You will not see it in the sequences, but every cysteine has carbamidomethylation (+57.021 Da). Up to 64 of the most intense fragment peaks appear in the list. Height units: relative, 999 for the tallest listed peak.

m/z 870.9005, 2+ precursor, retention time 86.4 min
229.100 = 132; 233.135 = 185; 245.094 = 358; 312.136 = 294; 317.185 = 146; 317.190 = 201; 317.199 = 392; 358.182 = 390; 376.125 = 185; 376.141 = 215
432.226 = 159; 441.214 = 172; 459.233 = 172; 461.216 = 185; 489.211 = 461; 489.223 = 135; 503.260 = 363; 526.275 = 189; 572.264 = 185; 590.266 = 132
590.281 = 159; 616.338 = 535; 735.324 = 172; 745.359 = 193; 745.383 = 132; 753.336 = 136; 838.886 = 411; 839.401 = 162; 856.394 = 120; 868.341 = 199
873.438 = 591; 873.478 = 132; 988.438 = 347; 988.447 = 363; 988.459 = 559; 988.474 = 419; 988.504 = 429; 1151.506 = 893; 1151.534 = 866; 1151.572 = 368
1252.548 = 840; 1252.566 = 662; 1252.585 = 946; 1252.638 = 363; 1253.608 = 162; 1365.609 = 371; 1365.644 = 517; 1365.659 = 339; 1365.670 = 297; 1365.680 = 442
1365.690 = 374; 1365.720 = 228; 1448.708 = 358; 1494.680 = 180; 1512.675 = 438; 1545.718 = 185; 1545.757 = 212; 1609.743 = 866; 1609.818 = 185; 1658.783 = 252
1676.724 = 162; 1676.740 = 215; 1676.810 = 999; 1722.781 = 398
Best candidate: MPM(ox)LTYDQELADAAR
Match probability: 65%
Could also be: M(ox)PMLTYDQELADAAR, probability 35%
Species: Fasciola hepatica | Neutral mass: 1739.786 Da
Marked peaks, taking the likeliest candidate:
229.100  b2
312.136  b3-CH4SO
317.190  y3
358.182  int PM(ox)L
376.141  b3
432.226  y4
489.223  b4
503.260  y5
572.264  b5-H2O
590.266  b5
616.338  y6
735.324  b6-H2O
745.383  y7
753.336  b6
868.341  b7
873.438  y8
988.474  y9
1151.534  y10
1252.585  y11
1365.670  y12
1448.708  y13-CH4SO
1494.680  y13-H2O
1512.675  y13
1545.757  y14-CH4SO
1609.743  y14

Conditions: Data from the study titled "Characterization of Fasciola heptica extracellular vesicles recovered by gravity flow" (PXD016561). Derived from Fasciola hepatica. Recorded for this sample: material: extracellular vesicles from excretory-secretory products; time: adult stage, 5 h culture; extract: gravity flow dialysis isolation. The protease used was trypsin.